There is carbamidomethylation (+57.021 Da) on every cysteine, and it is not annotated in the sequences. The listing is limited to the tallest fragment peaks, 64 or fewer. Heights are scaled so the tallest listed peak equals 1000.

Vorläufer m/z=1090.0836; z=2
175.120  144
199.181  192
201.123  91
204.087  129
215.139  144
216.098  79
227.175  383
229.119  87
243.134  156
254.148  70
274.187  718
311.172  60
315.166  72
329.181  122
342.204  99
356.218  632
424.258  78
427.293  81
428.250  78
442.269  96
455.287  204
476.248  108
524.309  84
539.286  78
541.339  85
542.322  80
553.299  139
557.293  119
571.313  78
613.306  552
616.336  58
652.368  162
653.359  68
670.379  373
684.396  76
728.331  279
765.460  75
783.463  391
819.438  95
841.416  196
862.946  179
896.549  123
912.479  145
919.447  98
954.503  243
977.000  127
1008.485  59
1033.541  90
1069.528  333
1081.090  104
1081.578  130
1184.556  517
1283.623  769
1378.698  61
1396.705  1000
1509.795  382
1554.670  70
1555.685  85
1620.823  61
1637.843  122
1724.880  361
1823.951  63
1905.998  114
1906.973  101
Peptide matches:
#1 ILEVSQIIVDDIIDHSDVR (confidence 99%)
Modified residues: none | Formula: C95H159N25O33 | Theoretical neutral mass: 2178.1532 Da | Explained intensity: 88% | Bond coverage: 17 of 18 | Precursor neutral mass: 2178.153 Da
Peak annotations:
175.120  y(1)
274.187  y(2)
476.248  y(4)
613.306  y(5)
728.331  y(6)
841.416  y(7)
954.503  y(8)
1069.528  y(9)
1184.556  y(10)
1283.623  y(11)
1396.705  y(12)
1509.795  y(13)
1637.843  y(14)
819.438  y(14)^2
1724.880  y(15)
862.946  y(15)^2
1823.951  y(16)
912.479  y(16)^2
977.000  y(17)^2
1033.541  y(18)^2
227.175  b(2)
356.218  b(3)
455.287  b(4)
542.322  b(5)
670.379  b(6)
783.463  b(7)
896.549  b(8)
1905.998  b(17)
1378.698  y(12)-H2O
1620.823  y(14)-NH3
524.309  b(5)-H2O
652.368  b(6)-H2O
199.181  a(2)
427.293  a(4)
1081.090  prec-H2O^2
1081.578  prec-NH3^2
201.123  internal-EV-CO
215.139  internal-LE-CO
216.098  internal-SQ
229.119  internal-EV
243.134  internal-LE
311.172  internal-SQI-H2O
315.166  internal-VSQ
329.181  internal-SQI
342.204  internal-LEV
428.250  internal-VSQI
442.269  internal-SQII

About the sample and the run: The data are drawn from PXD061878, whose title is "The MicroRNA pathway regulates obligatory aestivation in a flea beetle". The sample was taken from Psylliodes chrysocephalus. Recorded for this sample: material: whole body, adult females (pool of 4). Proteolytic enzyme: trypsin. MS2 spectra: HCD, acquired on Q Exactive.